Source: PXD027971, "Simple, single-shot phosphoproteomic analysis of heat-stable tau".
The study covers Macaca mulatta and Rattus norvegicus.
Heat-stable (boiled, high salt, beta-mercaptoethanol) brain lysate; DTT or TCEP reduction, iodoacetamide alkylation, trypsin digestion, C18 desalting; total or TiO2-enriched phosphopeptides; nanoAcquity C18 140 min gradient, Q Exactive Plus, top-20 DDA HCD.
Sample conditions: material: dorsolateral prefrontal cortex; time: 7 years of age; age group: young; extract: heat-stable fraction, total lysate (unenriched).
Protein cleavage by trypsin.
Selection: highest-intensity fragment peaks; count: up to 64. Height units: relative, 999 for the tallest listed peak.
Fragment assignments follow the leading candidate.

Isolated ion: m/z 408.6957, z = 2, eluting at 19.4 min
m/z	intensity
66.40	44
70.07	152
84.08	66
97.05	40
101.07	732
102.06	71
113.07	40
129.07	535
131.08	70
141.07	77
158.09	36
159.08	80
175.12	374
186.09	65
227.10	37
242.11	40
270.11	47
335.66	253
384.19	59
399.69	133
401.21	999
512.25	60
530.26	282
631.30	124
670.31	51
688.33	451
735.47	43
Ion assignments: 70.07 -> Imm-P; 101.07 -> a2; 102.06 -> Imm-E; 129.07 -> b2; 131.08 -> internal GT-CO; 141.07 -> internal GT-H2O; 158.09 -> a3; 159.08 -> internal GT; 175.12 -> y1; 186.09 -> b3; 227.10 -> internal EP; 335.66 -> y6-H2O++; 384.19 -> y3-NH3; 399.69 -> precursor-H2O++; 401.21 -> y3; 512.25 -> y4-H2O; 530.26 -> y4; 631.30 -> y5; 670.31 -> y6-H2O; 688.33 -> y6
Match: GAGTEPER - 0.99
Modifications: none | Share of listed intensity explained: 94% | Bonds covered: 5 of 7 | Organism: Macaca mulatta